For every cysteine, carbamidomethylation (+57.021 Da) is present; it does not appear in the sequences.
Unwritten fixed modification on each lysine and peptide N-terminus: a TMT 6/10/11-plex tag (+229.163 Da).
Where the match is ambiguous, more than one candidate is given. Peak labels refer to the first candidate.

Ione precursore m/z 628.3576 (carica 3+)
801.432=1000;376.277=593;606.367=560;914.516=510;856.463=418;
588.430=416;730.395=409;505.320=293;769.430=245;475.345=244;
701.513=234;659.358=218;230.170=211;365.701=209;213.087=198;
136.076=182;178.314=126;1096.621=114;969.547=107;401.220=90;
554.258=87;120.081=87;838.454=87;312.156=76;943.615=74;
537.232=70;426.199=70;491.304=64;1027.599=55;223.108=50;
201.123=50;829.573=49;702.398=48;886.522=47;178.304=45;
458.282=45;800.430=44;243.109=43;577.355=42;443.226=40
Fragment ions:
ion	m/z
y1+ +K	376.277
y2+ +E	505.320
y3+ +T	606.367
y4+ +Y	769.430
y5+ +S	856.463
y6+ +L	969.547
b2+ +LD	458.282
b4+ +SN	659.358
b5+ +A	730.395
b6+ +A	801.432
b7+ +L	914.516
b8+ +L	1027.599
y5-H2O+	838.454
b9-H2O+	1096.621
a5+	702.398
a7+	886.522
internal-LS	201.123
imm Y	136.076
tag ion	230.170
Peptide matches:
1. LDSNAALLSYTEK - very high, 99%
Mods: only the fixed ones
Formula: C78[13C]8H141N17[15N]2O27
Error: +3.0 ppm
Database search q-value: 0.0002
Observed mass: 1882.051 Da
Order not shown by the fragments: L1-D2, S3-N4

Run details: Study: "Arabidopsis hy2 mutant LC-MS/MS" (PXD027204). organism=Arabidopsis thaliana. Sample conditions: strain: Col-4; material: seedlings; genotype: wild type; medium: half-strength Murashige and Skoog, 1% sucrose, agar; fraction: 5. Digestion enzyme: trypsin. Measured on Orbitrap Fusion Lumos (HCD).